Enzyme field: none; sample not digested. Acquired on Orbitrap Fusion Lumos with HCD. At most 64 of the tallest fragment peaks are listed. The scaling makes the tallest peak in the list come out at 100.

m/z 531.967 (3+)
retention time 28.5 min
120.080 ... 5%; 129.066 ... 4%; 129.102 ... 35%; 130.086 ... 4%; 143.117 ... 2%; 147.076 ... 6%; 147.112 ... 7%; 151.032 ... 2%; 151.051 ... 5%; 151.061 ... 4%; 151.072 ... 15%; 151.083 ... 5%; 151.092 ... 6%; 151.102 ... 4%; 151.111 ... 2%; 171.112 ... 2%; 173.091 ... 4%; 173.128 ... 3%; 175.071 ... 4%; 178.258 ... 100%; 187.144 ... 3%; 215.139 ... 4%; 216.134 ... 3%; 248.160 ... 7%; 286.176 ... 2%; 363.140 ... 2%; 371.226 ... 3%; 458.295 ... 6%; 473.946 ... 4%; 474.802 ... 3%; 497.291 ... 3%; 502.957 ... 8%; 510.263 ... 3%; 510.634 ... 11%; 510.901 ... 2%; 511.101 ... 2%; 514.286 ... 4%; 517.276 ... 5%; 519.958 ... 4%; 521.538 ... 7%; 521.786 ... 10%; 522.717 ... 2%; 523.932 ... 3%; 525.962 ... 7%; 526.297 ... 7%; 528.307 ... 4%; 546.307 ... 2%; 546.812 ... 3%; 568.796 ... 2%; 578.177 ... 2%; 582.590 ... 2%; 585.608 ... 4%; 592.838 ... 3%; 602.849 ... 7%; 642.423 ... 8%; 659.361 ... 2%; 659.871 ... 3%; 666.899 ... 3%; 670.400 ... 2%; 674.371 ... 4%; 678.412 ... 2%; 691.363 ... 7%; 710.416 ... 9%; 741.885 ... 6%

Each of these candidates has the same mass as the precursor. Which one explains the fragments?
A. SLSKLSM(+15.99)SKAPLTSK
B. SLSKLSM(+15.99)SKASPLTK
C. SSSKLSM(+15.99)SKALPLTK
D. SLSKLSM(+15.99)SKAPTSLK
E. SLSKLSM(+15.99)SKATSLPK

Choose C, SSSKLSM(+15.99)SKALPLTK. How many b and y ions match? 1 for A, 4 for B, 10 for C, 1 for D and 1 for E.

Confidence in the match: 0.99
Labelled peaks:
- y1-H2O+, 129.102
- precursor-CH4SO+++, 510.634
- y13++, 710.416
- y14+++, 502.957
- y6+, 642.423
- y11++, 602.849
- precursor-NH3+++, 526.297
- y1+, 147.112
- y2+, 248.160
- precursor-H2O+++, 525.962
- y4+, 458.295
- a2+, 147.076
- y1-NH3+, 130.086
- y13+++, 473.946
- b2+, 175.071
- y12++, 666.899
- b11++, 568.796
- y10++, 546.307
- y13-CH4SO++, 678.412